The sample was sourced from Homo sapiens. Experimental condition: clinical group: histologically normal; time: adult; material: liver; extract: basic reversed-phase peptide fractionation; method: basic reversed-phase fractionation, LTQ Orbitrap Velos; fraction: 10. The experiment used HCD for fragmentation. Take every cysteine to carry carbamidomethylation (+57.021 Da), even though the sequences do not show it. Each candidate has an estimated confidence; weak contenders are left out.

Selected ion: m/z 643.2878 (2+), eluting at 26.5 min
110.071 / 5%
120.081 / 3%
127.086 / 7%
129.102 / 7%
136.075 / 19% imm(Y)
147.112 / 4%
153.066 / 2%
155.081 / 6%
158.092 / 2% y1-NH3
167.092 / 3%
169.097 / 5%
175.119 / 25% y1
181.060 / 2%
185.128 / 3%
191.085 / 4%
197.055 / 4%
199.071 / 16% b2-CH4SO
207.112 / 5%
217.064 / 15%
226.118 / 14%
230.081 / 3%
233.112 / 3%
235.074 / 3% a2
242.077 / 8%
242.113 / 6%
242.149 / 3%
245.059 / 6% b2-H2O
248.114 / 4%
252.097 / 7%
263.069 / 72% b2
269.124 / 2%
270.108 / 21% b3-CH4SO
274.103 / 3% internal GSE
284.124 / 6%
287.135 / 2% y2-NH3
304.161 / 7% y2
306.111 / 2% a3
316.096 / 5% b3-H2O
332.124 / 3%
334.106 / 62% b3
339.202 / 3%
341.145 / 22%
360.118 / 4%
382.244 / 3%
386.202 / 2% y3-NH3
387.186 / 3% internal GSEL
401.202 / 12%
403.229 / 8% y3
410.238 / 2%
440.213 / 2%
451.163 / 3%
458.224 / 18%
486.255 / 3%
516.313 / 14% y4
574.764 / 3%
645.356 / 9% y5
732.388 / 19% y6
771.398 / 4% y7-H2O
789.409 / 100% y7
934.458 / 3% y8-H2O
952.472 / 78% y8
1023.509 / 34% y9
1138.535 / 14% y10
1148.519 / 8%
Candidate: M[Oxidation]DAYGSELVER
Certainty: 99%
Lower-ranked matches: none in contention
Mods: oxidation on M1
Bonds covered: 10 of 10
Source protein: Long-chain-fatty-acid--CoA ligase 1 (ACSL1, P33121)
Observed mass: 1284.561 Da
Order not fixed by the main ion series: none